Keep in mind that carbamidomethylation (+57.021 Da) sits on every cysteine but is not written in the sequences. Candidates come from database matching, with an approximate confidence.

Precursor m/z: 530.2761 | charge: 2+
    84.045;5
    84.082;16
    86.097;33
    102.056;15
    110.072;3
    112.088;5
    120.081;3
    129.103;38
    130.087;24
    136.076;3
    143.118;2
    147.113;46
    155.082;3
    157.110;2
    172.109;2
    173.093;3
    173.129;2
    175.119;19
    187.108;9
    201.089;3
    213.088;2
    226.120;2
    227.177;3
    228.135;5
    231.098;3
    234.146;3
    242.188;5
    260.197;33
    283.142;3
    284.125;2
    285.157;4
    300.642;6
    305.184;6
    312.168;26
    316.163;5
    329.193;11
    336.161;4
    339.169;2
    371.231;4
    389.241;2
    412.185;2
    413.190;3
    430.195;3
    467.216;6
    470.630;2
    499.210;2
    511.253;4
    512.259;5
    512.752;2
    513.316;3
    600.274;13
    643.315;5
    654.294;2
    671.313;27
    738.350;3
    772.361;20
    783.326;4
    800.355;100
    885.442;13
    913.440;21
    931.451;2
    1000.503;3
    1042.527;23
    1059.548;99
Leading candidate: RENEAAELK - probable
Elemental formula: C43H74N14O17 | Mass error: +1.9 ppm | Intensity explained: 74% | Backbone bonds with an ion: 4 of 8 | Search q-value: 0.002 | Source protein: Translation initiation factor IF-2 (infB, Q9ZF25) | Residues: 178-186 | Species: Enterobacter cloacae | Order not shown by the fragments: R1-A5
Peak annotations: y1 147.113; y2 260.197; y3 389.241; b5 600.274; b5^2+ 300.642; b6 671.313; b6^2+ 336.161; b7 800.355; b8 913.440; y1-H2O 129.103; y1-NH3 130.087; y2-H2O 242.188; y3-H2O 371.231; b7-NH3 783.326; a6 643.315; a7 772.361; a8 885.442; parent 1059.548; int(EA-CO) 173.093; int(EA) 201.089; immonium E-H2O 84.045; immonium K-NH3 84.082; immonium L/I 86.097; immonium E 102.056; immonium R-NH3 112.088

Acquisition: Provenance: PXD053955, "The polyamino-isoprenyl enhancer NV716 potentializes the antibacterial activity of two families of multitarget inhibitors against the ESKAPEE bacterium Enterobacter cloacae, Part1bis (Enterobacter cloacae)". Source species: Enterobacter cloacae. Enzyme: trypsin. For these measurements the instrument was Q Exactive Plus. Fragments with a clear isotope pattern were recalculated as singly charged ions.